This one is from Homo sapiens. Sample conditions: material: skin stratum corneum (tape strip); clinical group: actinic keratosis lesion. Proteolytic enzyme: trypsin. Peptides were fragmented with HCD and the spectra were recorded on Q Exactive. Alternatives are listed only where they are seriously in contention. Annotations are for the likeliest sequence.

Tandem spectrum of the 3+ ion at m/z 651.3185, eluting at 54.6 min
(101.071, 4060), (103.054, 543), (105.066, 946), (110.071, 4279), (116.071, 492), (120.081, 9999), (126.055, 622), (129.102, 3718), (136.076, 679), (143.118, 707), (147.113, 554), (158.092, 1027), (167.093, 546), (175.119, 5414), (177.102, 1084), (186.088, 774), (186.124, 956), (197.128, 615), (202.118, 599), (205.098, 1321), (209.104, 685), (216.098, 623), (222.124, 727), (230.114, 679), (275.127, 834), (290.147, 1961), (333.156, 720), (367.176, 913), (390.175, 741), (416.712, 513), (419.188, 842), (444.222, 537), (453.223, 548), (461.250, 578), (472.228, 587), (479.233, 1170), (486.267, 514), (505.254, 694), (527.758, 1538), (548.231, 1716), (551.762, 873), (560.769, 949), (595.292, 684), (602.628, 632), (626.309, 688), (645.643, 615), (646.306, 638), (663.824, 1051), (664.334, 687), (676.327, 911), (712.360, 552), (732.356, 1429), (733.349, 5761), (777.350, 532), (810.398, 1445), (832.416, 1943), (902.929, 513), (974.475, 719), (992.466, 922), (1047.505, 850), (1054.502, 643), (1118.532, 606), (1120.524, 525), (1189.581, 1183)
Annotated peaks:
175.119,y1 +R
290.147,y2 +D
419.188,y3 +E
548.231,y4 +E
676.327,y5 +K
733.349,y6 +G
367.176,y6(2+)
832.416,y7 +V
416.712,y7(2+)
1047.505,y9 +SQ
1118.532,y10 +A
1189.581,y11 +A
595.292,y11(2+)
663.824,y12(2+) +H
732.356,y13(2+) +H
810.398,y15(2+) +GV
902.929,y17(2+) +GQ
205.098,b2 +FG
333.156,b3 +Q
390.175,b4 +G
626.309,b6 +VH
453.223,b9(2+) +HAA
992.466,b10 +S
1120.524,b11 +Q
560.769,b11(2+)
158.092,y1-17
444.222,b9-18(2+)
551.762,b11-18(2+)
177.102,a2
645.643,precursor-17(3+)
186.088,int GQ
186.124,int GK
209.104,int HA
216.098,int SQ
230.114,int AAS
275.127,int HH
101.071,Q immonium
110.071,H immonium
120.081,F immonium
Call: FGQGVHHAASQVGKEEDR (99%)
Calculated monoisotopic mass: 1950.9296 Da; Matched intensity: 75%; Cleavages seen: 17 of 17